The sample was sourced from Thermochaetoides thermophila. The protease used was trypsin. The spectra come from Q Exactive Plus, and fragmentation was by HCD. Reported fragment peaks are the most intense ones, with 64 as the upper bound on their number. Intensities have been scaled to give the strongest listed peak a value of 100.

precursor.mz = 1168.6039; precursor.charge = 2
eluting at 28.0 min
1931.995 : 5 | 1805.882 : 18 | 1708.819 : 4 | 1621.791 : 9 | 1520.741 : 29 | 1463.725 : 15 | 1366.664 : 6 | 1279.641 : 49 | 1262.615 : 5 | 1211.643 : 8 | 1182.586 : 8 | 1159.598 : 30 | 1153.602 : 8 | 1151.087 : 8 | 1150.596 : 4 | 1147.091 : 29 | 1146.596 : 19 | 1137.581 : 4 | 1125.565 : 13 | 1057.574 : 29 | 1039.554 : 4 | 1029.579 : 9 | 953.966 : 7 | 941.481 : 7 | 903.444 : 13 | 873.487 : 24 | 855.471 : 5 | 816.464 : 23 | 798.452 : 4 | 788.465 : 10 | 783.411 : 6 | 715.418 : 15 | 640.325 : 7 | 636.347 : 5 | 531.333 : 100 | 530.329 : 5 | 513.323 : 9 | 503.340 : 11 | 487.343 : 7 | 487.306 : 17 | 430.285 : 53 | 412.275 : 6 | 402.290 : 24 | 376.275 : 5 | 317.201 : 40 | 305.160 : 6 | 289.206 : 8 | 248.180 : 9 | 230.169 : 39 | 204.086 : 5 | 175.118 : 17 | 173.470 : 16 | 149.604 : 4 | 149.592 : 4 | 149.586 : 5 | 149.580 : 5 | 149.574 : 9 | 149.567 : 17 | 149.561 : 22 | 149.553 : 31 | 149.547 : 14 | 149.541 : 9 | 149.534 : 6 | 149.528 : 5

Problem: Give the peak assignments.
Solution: y1 (175.118), cleaved tag (230.169), a1 (289.206), y2-NH3 (305.160), b1 (317.201), a2 (402.290), b2-H2O (412.275), b2 (430.285), a3 (503.340), b3-H2O (513.323), b3 (531.333), y5 (636.347), y12++ (640.325), b5 (715.418), y6 (783.411), a6 (788.465), b6-H2O (798.452), b6 (816.464), b7-H2O (855.471), b7 (873.487), y18++ (903.444), y8 (941.481), y19++ (953.966), a9 (1029.579), b9-H2O (1039.554), b9 (1057.574), y10 (1125.565), prec-H2O++ (1159.598), y11 (1182.586), b11 (1211.643), y12-NH3 (1262.615), y12 (1279.641), y13 (1366.664), y14 (1463.725), y15 (1520.741), y16 (1621.791), y17 (1708.819), y18 (1805.882)

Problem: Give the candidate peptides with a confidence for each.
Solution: [+229.1629]-SITPSTGPSPGPSGTFNSLFR [almost certain, 99%]

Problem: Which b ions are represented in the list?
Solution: b1, b2, b3, b5, b6, b7, b9 and b11.

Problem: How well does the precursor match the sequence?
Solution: Calculated m/z: 1168.6078; error: -3.4 ppm.